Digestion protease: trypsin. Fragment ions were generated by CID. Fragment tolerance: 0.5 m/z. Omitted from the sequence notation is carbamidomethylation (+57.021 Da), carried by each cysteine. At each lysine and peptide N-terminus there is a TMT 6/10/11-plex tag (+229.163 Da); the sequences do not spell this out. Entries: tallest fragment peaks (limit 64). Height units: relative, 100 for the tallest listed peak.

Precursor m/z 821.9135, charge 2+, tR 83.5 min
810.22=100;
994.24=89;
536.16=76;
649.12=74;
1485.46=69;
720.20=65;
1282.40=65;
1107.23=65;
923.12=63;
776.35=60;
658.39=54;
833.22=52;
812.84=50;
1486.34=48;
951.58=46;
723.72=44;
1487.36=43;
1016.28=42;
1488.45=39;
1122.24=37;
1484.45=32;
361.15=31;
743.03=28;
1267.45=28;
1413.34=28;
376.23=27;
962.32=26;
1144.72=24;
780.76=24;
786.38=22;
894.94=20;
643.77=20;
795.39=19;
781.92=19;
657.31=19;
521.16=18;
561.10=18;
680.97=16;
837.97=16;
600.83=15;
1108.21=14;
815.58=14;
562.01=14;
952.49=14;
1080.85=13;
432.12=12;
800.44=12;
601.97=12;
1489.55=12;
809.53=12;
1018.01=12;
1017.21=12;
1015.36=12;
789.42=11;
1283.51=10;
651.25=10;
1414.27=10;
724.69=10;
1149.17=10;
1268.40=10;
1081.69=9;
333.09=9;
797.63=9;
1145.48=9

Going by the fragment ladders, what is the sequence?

Taking the precursor at m/z 821.9135 with its charge of 2+, we get a neutral mass of 1641.812 Da.

y-ion series, C-terminus onward, starting at 19.018 (water plus a proton):
y1 376.23: +357.21 = K(+229.16)
y2 536.16: +159.93 = C(+57.02)
y3 649.12: +112.96 = L/I
y4 720.20: +71.08 = A
y5 833.22: +113.02 = L/I
y6 962.32: +129.10 = E
y7 1122.24: +159.92 = C(+57.02)
y8 1282.40: +160.16 = C(+57.02)
Last y -> MH+ (whole peptide): 360.42 = M with the terminal +229.16

b series, read from the N-terminus, beginning at a proton (1.007):
b1 361.15: +360.14 = M with the terminal +229.16
b2 521.16: +160.01 = C(+57.02)
b3 680.97: +159.81 = C(+57.02)
b4 810.22: +129.25 = E
b5 923.12: +112.90 = L/I
b6 994.24: +71.12 = A
b7 1107.23: +112.99 = L/I
b8 1267.45: +160.22 = C(+57.02)
What remains between the final b ion and the whole peptide (MH+, less water)? 357.36 = K(+229.16)

The matched sequence, MCCELALCK, has a theoretical mass of 1641.812 Da. These steps cannot tell L from I.

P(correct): 99%
Matched peaks:
mz,ion
333.09,a1
361.15,b1
376.23,y1
521.16,b2
536.16,y2
649.12,y3
680.97,b3
720.20,y4
810.22,b4
812.84,precursor-H2O 2+
833.22,y5
923.12,b5
962.32,y6
994.24,b6
1107.23,b7
1108.21,b7 13C
1122.24,y7
1267.45,b8
1268.40,b8 13C
1282.40,y8
1283.51,y8 13C